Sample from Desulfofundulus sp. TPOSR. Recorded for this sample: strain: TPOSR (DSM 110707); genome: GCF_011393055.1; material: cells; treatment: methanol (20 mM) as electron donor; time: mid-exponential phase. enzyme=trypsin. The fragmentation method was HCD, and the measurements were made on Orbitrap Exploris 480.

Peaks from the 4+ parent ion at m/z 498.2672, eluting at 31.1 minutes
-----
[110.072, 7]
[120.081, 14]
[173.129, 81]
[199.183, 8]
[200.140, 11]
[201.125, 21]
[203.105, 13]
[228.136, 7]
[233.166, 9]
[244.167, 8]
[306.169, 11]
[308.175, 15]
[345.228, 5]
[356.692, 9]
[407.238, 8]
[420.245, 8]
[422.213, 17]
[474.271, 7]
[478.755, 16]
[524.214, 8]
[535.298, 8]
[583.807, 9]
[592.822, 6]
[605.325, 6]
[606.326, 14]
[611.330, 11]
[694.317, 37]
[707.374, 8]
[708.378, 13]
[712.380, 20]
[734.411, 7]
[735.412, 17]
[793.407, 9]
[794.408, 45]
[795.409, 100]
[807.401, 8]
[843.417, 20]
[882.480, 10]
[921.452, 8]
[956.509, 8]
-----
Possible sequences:
1) VAHVGDDINLIMTHELGR	high
Molecular formula: C85H140N26O27S; Calculated monoisotopic mass: 1989.0102 Da; Matched intensity: 35%; Bond coverage: 11 of 17; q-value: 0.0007; Measured neutral mass: 1989.040 Da; Specificity: one end was not made by the enzyme
Peak identities:
345.228  y3+
474.271  y4+
611.330  y5+
306.169  y5++
712.380  y6+
356.692  y6++
843.417  y7+
422.213  y7++
956.509  y8+
478.755  y8++
535.298  y9++
308.175  b3+
407.238  b4+
694.317  b7+
807.401  b8+
921.452  b9+
583.807  y10-NH3++
110.072  H immonium